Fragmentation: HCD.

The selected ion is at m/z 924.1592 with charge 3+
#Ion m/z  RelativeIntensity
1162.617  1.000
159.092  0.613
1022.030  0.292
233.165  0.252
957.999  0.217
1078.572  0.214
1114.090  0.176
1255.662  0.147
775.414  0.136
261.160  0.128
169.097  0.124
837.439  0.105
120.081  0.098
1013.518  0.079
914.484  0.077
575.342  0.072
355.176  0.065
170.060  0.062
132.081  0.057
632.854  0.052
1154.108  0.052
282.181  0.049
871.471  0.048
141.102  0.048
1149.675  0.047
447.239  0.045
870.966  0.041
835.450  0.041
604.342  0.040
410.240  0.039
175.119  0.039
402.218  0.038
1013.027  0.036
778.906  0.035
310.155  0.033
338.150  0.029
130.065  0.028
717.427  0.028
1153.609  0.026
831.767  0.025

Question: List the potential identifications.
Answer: FIWPAIQSSALYEDRYLLGTSLAR
Estimated confidence: confident, 99%

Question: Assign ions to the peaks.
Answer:
- immonium F, 120.081
- internal PA-CO, 141.102
- immonium W, 159.092
- internal PA, 169.097
- y1, 175.119
- a2, 233.165
- b2, 261.160
- internal PAI, 282.181
- internal WPA, 355.176
- internal PAIQ, 410.240
- b3, 447.239
- y10^2, 575.342
- y6, 604.342
- y11^2, 632.854
- y7, 717.427
- y21^3, 775.414
- y13^2, 778.906
- y14^2, 835.450
- y22^3, 837.439
- y15^2, 870.966
- y15^2 isotope, 871.471
- y16^2, 914.484
- y17^2, 957.999
- y18-H2O^2, 1013.027
- b9-NH3, 1013.518
- y18^2, 1022.030
- y19^2, 1078.572
- y20^2, 1114.090
- y10, 1149.675
- y21-H2O^2, 1153.609
- y21-H2O^2 isotope, 1154.108
- y21^2, 1162.617
- y22^2, 1255.662